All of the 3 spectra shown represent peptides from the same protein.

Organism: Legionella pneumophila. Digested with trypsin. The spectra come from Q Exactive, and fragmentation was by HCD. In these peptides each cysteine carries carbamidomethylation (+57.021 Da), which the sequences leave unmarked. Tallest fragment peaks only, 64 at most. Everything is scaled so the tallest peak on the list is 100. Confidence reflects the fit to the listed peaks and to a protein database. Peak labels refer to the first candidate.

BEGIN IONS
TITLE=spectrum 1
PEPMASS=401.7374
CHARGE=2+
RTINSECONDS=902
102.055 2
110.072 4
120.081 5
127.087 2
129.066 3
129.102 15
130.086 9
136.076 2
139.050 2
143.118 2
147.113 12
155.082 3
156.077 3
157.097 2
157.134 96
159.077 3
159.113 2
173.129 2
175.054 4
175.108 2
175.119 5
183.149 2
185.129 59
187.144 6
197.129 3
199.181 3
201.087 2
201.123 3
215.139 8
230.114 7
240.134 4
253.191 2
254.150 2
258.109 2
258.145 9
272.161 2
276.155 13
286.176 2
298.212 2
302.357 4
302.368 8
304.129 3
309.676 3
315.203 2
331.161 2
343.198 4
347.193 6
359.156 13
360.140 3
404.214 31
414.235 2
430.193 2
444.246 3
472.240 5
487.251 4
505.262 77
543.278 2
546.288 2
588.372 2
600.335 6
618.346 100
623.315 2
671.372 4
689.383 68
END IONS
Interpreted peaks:
147.113 y1+
276.155 y2+
347.193 y3+
404.214 y4+
505.262 y5+
618.346 y6+
309.676 y6++
689.383 y7+
185.129 b2+
298.212 b3+
129.102 y1-H2O+
130.086 y1-NH3+
258.145 y2-H2O+
487.251 y5-H2O+
600.335 y6-H2O+
671.372 y7-H2O+
157.134 a2+
129.066 internal-GA
159.077 internal-TG
187.144 internal-IT-CO
197.129 internal-IT-H2O
201.087 internal-AE
215.139 internal-IT
230.114 internal-TGA
254.150 internal-ITG-H2O
258.109 internal-GAE
272.161 internal-ITG
286.176 internal-AIT
343.198 internal-AITG
359.156 internal-TGAE
102.055 E immonium
Best hit: LAITGAEK
Match probability: 99%

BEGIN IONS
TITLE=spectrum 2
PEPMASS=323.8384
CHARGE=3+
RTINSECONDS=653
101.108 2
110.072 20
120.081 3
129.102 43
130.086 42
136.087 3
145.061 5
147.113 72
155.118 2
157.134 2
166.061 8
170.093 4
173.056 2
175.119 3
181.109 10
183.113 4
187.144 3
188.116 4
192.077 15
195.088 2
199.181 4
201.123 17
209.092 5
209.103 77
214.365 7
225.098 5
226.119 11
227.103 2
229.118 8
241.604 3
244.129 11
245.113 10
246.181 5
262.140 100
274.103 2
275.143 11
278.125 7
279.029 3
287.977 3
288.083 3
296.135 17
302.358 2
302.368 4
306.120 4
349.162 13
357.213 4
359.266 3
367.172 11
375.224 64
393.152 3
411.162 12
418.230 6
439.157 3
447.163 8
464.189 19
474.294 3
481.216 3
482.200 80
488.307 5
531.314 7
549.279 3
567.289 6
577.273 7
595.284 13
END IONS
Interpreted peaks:
147.113 y1+
262.140 y2+
375.224 y3+
188.116 y3++
488.307 y4+
209.103 b2+
296.135 b3+
367.172 b4+
482.200 b5+
241.604 b5++
595.284 b6+
129.102 y1-H2O+
130.086 y1-NH3+
244.129 y2-H2O+
245.113 y2-NH3+
357.213 y3-H2O+
278.125 b3-H2O+
349.162 b4-H2O+
464.189 b5-H2O+
577.273 b6-H2O+
181.109 a2+
567.289 a6+
201.123 internal-DI-CO
225.098 internal-HS
229.118 internal-DI
274.103 internal-SAD
411.162 internal-HSAD
101.108 K immonium
110.072 H immonium
Best hit: AHSADIIDK
Match probability: 99%

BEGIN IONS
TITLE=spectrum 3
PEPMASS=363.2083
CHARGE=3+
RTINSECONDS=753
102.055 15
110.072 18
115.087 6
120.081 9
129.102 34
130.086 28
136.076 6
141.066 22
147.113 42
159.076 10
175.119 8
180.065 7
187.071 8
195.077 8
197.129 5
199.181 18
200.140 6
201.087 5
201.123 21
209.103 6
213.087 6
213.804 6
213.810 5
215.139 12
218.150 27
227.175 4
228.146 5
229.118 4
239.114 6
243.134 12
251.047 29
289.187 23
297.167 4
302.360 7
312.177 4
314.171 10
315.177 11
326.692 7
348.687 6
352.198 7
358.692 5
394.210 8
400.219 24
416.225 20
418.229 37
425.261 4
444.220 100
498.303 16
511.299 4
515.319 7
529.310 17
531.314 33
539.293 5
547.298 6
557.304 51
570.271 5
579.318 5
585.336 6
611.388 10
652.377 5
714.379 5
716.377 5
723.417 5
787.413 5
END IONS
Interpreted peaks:
147.113 y1+
218.150 y2+
289.187 y3+
418.229 y4+
531.314 y5+
228.146 b2+
315.177 b3+
444.220 b4+
557.304 b5+
400.219 b7++
129.102 y1-H2O+
130.086 y1-NH3+
200.140 y2-H2O+
201.123 y2-NH3+
297.167 b3-H2O+
539.293 b5-H2O+
652.377 b6-H2O+
326.692 b6-H2O++
416.225 a4+
529.310 a5+
141.066 internal-AS-H2O
159.076 internal-AS
199.181 internal-II-CO
201.087 internal-EA
215.139 internal-EI-CO
227.175 internal-II
243.134 internal-EI
314.171 internal-IEA
102.055 E immonium
Best hit: RASEIIEAAK
Match probability: 99%

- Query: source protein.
  ATP synthase subunit b (atpF, Q5ZR97).

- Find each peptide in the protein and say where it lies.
  AHSADIIDK (70-78), RASEIIEAAK (82-91), LAITGAEK (127-134).

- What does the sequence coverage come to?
  Coverage = 27/156 residues = 17%.